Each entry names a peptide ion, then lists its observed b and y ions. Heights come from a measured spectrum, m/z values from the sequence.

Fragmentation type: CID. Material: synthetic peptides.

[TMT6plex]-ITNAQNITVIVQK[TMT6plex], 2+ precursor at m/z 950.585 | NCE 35
#1 [916.603]=100 <y6>
#2 [716.487]=97 <y4>
#3 [603.403]=91 <y3>
#4 [871.484]=80 <b6>
#5 [984.568]=77 <b7>
#6 [1297.768]=61 <b10>
#7 [504.334]=60 <y2>
#8 [1184.684]=53 <b9>
#9 [757.441]=51 <b5>
#10 [1557.916]=51 <y12>
#11 [1085.615]=48 <b8>
#12 [1143.730]=48 <y8>
#13 [376.276]=46 <y1>
#14 [629.382]=38 <b4>
#15 [1396.836]=37 <b11>
#16 [815.555]=34 <y5>
#17 [558.345]=33 <b3>
#18 [1029.687]=31 <y7>
#19 [1271.788]=29 <y9>
#20 [343.254]=25 <b1>
#21 [1342.826]=22 <y10>
#22 [444.302]=20 <b2>
#23 [1456.869]=19 <y11>
#24 [1524.895]=18 <b12>
#25 [515.347]=3 <y7++>
#26 [779.462]=2 <y12++>
#27 [671.916]=1 <y10++>

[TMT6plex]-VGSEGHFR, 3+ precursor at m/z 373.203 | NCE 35
#1 [258.638]=100 <y4++>
#2 [322.187]=75 <y2>
#3 [230.127]=59 <y3++>
#4 [516.268]=46 <y4>
#5 [602.335]=43 <b4>
#6 [473.292]=35 <b3>
#7 [459.246]=29 <y3>
#8 [659.356]=26 <b5>
#9 [386.260]=25 <b2>
#10 [398.711]=19 <b6++>
#11 [323.159]=18 <y5++>
#12 [175.119]=13 <y1>
#13 [329.239]=9 <b1>
#14 [472.245]=7 <b7++>
#15 [395.186]=4 <y7++>
#16 [645.310]=3 <y5>
#17 [789.364]=3 <y7>

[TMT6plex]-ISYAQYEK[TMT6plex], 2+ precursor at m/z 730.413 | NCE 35
#1 [1117.573]=100 <y7>
#2 [867.477]=48 <y5>
#3 [376.276]=47 <y1>
#4 [1084.551]=40 <b7>
#5 [343.254]=36 <b1>
#6 [668.382]=34 <y3>
#7 [792.445]=30 <b5>
#8 [664.387]=27 <b4>
#9 [593.350]=24 <b3>
#10 [796.440]=24 <y4>
#11 [1030.541]=24 <y6>
#12 [430.286]=22 <b2>
#13 [505.318]=22 <y2>
#14 [955.509]=22 <b6>

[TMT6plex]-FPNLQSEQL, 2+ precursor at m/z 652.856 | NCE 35
#1 [829.477]=100 <b5>
#2 [1045.552]=66 <b7>
#3 [916.509]=29 <b6>
#4 [377.239]=28 <b1>
#5 [701.418]=28 <b4>
#6 [928.473]=22 <y8>
#7 [476.235]=21 <y4>
#8 [588.334]=21 <b3>
#9 [260.160]=20 <y2>
#10 [604.294]=13 <y5>
#11 [717.378]=6 <y6>
#12 [389.203]=4 <y3>
#13 [474.291]=3 <b2>
#14 [831.421]=2 <y7>
#15 [1173.610]=2 <b8>